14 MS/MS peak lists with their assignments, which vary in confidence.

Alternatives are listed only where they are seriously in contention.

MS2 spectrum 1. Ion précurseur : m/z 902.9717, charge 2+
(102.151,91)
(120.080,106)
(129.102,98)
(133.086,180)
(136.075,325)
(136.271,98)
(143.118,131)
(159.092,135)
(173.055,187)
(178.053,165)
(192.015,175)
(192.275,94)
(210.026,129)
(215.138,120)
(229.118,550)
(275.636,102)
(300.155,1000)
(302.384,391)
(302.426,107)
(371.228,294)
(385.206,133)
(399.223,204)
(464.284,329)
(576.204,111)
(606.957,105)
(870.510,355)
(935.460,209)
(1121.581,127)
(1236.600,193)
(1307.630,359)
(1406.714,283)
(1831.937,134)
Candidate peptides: {"LDAVVADSVNLEDGFLK": "90%"}
Error: +1.9 ppm | Backbone bonds with an ion: 6 of 16
Fragment assignments: 120.080 -> Imm-F, 129.102 -> y(1)-H2O, 173.055 -> internal DG, 229.118 -> b(2), 300.155 -> b(3), 371.228 -> a(4), 385.206 -> internal DAVV, 399.223 -> b(4), 464.284 -> y(4), 1121.581 -> y(10), 1236.600 -> y(11), 1406.714 -> y(13)

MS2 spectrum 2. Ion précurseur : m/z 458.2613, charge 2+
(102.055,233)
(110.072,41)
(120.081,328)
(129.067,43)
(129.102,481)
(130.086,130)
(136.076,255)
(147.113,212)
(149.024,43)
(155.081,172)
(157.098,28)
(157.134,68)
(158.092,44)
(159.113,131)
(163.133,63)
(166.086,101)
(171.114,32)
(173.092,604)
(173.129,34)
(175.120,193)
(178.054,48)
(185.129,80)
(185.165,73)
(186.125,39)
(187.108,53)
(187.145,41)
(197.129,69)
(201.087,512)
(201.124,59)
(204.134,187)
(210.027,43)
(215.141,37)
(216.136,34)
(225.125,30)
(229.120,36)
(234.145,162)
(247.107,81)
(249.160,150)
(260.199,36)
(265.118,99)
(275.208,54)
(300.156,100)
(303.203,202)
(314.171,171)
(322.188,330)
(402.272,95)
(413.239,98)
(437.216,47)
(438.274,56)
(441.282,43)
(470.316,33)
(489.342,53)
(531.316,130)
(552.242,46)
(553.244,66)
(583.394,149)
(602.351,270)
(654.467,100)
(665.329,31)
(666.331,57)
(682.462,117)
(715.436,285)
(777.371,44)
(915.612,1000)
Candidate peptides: {"AELAEVVGK": "99%"}
Error: +0.8 ppm | Backbone bonds with an ion: 7 of 8
Fragment assignments: 102.055 -> Imm-E, 129.102 -> y(1)-H2O, 130.086 -> y(1)-NH3, 147.113 -> y(1), 173.092 -> a(2), 186.125 -> y(2)-H2O, 187.108 -> y(2)-NH3, 201.087 -> b(2), 204.134 -> y(2), 300.156 -> internal AEV, 303.203 -> y(3), 314.171 -> b(3), 402.272 -> y(4), 413.239 -> internal LAEV, 531.316 -> y(5), 602.351 -> y(6), 715.436 -> y(7)

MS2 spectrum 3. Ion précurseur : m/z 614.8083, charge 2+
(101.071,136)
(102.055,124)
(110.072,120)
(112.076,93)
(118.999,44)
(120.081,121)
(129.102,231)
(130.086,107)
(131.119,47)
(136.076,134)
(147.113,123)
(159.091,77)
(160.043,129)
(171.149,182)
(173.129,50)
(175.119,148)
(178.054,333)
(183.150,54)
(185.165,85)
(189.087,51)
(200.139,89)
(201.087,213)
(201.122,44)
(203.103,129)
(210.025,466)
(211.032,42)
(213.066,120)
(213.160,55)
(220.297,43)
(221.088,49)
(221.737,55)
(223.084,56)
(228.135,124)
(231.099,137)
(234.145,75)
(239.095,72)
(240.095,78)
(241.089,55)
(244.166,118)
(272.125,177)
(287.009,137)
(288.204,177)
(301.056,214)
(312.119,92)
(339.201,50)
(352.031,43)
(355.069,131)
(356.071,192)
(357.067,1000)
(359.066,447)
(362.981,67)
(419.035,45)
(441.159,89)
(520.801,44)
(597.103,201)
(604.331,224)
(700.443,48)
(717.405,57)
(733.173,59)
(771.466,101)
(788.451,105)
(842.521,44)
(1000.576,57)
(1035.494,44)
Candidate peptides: {"[Gln->pyro-Glu]-QEAEAIAAEVSK": "90%"}
Error: +3.0 ppm | Backbone bonds with an ion: 6 of 11
Fragment assignments: 101.071 -> Imm-Q, 102.055 -> Imm-E, 129.102 -> y(1)-H2O, 130.086 -> y(1)-NH3, 147.113 -> y(1), 234.145 -> y(2), 312.119 -> b(3), 441.159 -> b(4), 604.331 -> y(6), 717.405 -> y(7), 788.451 -> y(8)

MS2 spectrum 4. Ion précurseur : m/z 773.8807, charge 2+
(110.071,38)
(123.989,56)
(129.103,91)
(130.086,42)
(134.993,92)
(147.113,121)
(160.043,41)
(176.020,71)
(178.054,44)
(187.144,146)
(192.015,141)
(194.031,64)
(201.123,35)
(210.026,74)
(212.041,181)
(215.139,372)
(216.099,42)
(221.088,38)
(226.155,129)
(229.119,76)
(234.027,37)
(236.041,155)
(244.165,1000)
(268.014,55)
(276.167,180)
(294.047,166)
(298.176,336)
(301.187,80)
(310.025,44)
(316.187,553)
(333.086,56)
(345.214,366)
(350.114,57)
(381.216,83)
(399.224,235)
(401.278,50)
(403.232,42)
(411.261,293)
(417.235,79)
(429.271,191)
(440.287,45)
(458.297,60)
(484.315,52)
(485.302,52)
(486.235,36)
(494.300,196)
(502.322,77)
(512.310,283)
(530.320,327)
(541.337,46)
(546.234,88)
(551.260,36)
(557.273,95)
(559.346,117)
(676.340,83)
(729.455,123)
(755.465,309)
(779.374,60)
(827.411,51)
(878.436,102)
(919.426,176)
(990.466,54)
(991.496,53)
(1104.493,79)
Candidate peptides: {"IDLTNAGADWVDTR": "90%"}
Error: +2.9 ppm | Backbone bonds with an ion: 5 of 13
Fragment assignments: 201.123 -> a(2), 229.119 -> b(2), 276.167 -> y(2), 676.340 -> y(5), 919.426 -> y(8), 990.466 -> y(9)

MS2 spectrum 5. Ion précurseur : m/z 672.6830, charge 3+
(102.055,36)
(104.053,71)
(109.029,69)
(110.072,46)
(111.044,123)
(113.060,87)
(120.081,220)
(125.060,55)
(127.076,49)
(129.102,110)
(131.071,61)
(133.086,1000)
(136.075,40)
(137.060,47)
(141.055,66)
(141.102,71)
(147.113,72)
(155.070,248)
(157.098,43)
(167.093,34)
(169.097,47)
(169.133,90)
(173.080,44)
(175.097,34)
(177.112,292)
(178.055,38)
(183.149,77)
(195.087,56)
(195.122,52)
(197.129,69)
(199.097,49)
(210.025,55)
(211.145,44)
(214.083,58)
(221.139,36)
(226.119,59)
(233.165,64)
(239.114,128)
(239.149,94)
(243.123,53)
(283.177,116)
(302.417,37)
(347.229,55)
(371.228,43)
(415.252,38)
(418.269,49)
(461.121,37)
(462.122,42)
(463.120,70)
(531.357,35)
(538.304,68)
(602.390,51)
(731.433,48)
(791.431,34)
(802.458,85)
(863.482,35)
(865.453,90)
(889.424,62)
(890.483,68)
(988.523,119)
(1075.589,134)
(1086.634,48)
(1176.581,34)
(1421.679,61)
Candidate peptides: {"GSSVLDLPAGMGEAEALASLK": "90%"}
Error: +1.3 ppm | Backbone bonds with an ion: 9 of 20
Fragment assignments: 102.055 -> Imm-E, 104.053 -> Imm-M, 129.102 -> y(1)-H2O, 147.113 -> y(1), 214.083 -> b(3)-H2O, 347.229 -> y(3), 418.269 -> y(4), 531.357 -> y(5), 602.390 -> y(6), 731.433 -> y(7), 802.458 -> y(8), 988.523 -> y(10), 1176.581 -> y(12)

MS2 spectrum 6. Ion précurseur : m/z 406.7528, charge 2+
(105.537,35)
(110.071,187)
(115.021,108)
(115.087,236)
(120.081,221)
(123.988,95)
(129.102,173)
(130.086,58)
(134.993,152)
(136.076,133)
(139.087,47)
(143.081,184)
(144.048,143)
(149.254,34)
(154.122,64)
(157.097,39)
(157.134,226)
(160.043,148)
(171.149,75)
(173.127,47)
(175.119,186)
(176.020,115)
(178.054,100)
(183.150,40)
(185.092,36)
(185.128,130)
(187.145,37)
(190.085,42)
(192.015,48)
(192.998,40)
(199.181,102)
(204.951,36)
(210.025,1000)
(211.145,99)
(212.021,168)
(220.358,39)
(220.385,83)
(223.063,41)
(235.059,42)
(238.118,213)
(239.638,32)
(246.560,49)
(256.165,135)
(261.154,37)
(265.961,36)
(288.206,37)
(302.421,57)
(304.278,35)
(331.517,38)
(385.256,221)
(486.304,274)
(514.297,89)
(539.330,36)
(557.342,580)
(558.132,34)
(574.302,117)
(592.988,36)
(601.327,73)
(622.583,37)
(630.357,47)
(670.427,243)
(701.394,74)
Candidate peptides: {"AALATPIR": "99%"}
Error: -0.7 ppm | Backbone bonds with an ion: 6 of 7
Fragment assignments: 115.087 -> a(2), 143.081 -> b(2), 175.119 -> y(1), 256.165 -> b(3), 288.206 -> y(2), 385.256 -> y(3), 486.304 -> y(4), 539.330 -> y(5)-H2O, 557.342 -> y(5), 670.427 -> y(6)

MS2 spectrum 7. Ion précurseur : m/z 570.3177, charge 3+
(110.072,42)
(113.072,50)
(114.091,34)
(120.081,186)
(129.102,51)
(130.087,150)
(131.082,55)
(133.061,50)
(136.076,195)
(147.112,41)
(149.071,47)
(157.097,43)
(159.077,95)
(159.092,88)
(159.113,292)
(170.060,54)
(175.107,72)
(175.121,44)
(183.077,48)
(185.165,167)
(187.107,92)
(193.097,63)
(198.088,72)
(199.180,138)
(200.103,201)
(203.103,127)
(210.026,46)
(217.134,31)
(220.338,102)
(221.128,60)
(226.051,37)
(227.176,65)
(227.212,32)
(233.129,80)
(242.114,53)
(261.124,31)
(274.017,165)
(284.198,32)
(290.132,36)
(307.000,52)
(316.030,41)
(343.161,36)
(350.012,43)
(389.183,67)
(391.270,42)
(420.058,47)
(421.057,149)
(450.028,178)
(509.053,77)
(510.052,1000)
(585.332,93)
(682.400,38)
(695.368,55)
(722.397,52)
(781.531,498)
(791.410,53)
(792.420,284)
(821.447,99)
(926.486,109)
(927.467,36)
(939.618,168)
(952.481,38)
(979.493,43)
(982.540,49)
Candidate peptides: {"ILGFVSLEQHPDVVR": "90%"}
Error: +0.3 ppm | Backbone bonds with an ion: 6 of 14
Fragment assignments: 110.072 -> Imm-H, 120.081 -> Imm-F, 175.121 -> y(1), 199.180 -> a(2), 227.176 -> b(2), 284.198 -> b(3), 585.332 -> y(5), 722.397 -> y(6), 979.493 -> y(8)

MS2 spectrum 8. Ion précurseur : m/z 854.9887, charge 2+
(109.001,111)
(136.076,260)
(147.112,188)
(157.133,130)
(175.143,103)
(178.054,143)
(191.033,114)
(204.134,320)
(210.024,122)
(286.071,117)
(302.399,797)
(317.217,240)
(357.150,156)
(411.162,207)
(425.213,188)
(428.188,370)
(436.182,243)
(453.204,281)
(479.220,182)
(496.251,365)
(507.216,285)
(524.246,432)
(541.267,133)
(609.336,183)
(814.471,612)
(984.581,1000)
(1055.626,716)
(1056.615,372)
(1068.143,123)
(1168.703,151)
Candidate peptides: {"LAGNNALAGLGGLGNVLGK": "90%"}
Error: -0.2 ppm | Backbone bonds with an ion: 7 of 18
Fragment assignments: 147.112 -> y(1), 157.133 -> a(2), 204.134 -> y(2), 317.217 -> y(3), 357.150 -> internal AGNN, 453.204 -> b(5)-NH3, 524.246 -> b(6)-NH3, 541.267 -> b(6), 814.471 -> y(9), 984.581 -> y(11), 1055.626 -> y(12), 1168.703 -> y(13)

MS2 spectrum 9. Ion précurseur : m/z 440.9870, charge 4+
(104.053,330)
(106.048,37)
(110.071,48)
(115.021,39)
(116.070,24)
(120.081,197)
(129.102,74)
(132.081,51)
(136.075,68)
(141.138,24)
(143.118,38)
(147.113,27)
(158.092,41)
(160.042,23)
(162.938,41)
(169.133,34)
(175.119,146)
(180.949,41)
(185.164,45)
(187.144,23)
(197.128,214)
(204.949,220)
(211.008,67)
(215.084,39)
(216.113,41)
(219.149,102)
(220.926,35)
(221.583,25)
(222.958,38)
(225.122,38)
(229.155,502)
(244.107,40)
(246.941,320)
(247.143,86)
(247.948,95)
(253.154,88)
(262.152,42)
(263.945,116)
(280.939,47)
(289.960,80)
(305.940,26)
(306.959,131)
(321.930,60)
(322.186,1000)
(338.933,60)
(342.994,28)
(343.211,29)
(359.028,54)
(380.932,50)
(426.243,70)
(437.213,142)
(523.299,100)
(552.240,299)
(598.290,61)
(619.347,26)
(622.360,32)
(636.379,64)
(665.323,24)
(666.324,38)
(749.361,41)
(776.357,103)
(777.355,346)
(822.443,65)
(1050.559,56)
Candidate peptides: {"RTPADGLLDWHRPAR": "90%"}
Error: -2.3 ppm | Backbone bonds with an ion: 7 of 14
Fragment assignments: 110.071 -> Imm-H, 158.092 -> y(1)-NH3, 175.119 -> y(1), 343.211 -> y(3), 426.243 -> b(4), 598.290 -> b(6), 619.347 -> y(5)-NH3, 636.379 -> y(5), 822.443 -> y(6), 1050.559 -> y(8)

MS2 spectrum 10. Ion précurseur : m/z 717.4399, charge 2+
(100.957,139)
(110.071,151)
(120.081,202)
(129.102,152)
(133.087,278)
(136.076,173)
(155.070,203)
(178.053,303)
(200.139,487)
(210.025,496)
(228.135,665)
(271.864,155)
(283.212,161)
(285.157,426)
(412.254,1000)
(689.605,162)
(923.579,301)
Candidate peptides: {"NLGLLGLDLLPPAK": "60%", "another sequence or form": "40%"}
Fragment assignments: 129.102 -> y(1)-H2O, 200.139 -> a(2), 228.135 -> b(2), 285.157 -> b(3), 412.254 -> y(4)

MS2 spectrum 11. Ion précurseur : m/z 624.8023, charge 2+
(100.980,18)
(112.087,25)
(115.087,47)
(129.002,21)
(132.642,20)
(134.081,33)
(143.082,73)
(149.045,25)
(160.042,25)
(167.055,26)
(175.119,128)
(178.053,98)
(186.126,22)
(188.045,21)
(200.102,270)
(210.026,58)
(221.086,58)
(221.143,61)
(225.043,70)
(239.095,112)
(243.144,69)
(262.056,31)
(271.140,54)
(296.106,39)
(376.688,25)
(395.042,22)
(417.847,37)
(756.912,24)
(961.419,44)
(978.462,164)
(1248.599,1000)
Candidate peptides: {"AAGAPEEEYRR": "98%"}
Error: +0.5 ppm | Backbone bonds with an ion: 5 of 10
Fragment assignments: 112.087 -> Imm-R-NH3, 115.087 -> a(2), 143.082 -> b(2), 175.119 -> y(1), 200.102 -> b(3), 243.144 -> a(4), 271.140 -> b(4), 376.688 -> y(5) 2+, 978.462 -> y(7), 1248.599 -> prec

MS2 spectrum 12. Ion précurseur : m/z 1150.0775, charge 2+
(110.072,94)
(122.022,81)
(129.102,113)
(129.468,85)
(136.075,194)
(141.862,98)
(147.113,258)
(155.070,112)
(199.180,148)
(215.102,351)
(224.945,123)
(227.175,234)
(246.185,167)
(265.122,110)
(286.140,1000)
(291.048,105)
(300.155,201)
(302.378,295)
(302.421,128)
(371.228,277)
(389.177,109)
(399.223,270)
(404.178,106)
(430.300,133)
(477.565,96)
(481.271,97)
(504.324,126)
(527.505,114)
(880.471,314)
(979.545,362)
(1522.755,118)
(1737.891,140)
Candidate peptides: {"VDAIYTNTDNNVVSAYEALVK": "99%"}
Error: +1.1 ppm | Backbone bonds with an ion: 9 of 20
Fragment assignments: 129.102 -> y(1)-H2O, 136.075 -> Imm-Y, 147.113 -> y(1), 215.102 -> b(2), 246.185 -> y(2), 286.140 -> b(3), 300.155 -> internal DAI, 371.228 -> a(4), 399.223 -> b(4), 430.300 -> y(4), 880.471 -> y(8), 979.545 -> y(9), 1522.755 -> y(14)

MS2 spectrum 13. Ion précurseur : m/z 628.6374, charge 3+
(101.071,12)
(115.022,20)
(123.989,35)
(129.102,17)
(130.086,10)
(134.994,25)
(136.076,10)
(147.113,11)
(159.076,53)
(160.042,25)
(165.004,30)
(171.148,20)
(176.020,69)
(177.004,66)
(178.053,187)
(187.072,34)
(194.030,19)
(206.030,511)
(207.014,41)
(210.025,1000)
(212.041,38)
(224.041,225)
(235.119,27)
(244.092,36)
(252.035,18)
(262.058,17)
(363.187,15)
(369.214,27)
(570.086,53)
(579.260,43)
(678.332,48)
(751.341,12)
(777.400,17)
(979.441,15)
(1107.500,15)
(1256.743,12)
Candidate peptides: {"DAGLPHTSAEQVVTDSEK": "90%"}
Error: -0.3 ppm | Backbone bonds with an ion: 8 of 17
Fragment assignments: 101.071 -> Imm-Q, 129.102 -> y(1)-H2O, 130.086 -> y(1)-NH3, 147.113 -> y(1), 159.076 -> a(2), 187.072 -> b(2), 244.092 -> b(3), 363.187 -> y(3), 579.260 -> y(5), 678.332 -> y(6), 777.400 -> y(7), 979.441 -> b(10), 1107.500 -> b(11)

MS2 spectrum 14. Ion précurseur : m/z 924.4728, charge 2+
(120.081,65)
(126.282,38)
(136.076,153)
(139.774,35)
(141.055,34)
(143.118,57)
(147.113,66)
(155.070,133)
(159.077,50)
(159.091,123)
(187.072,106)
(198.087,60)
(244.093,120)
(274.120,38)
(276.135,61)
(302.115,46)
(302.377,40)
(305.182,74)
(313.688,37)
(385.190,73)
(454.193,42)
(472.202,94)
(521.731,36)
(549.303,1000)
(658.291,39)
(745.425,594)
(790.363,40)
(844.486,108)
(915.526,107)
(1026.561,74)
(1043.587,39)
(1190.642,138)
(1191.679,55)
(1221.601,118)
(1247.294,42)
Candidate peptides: {"GEGLDWFQAVPVPFSAK": "99%"}
Error: +3.1 ppm | Backbone bonds with an ion: 11 of 16
Fragment assignments: 120.081 -> Imm-F, 147.113 -> y(1), 159.077 -> a(2), 159.091 -> Imm-W, 187.072 -> b(2), 244.093 -> b(3), 274.120 -> internal DW-CO, 276.135 -> internal FQ, 302.115 -> internal DW, 305.182 -> y(3), 454.193 -> b(5)-H2O, 472.202 -> b(5), 549.303 -> y(5), 658.291 -> b(6), 745.425 -> y(7), 844.486 -> y(8), 915.526 -> y(9), 1026.561 -> y(10)-NH3, 1043.587 -> y(10), 1190.642 -> y(11)

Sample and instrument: The protease used was trypsin. MS/MS acquired on Orbitrap Fusion. Charge deconvolution was applied to those fragments whose charge was readable.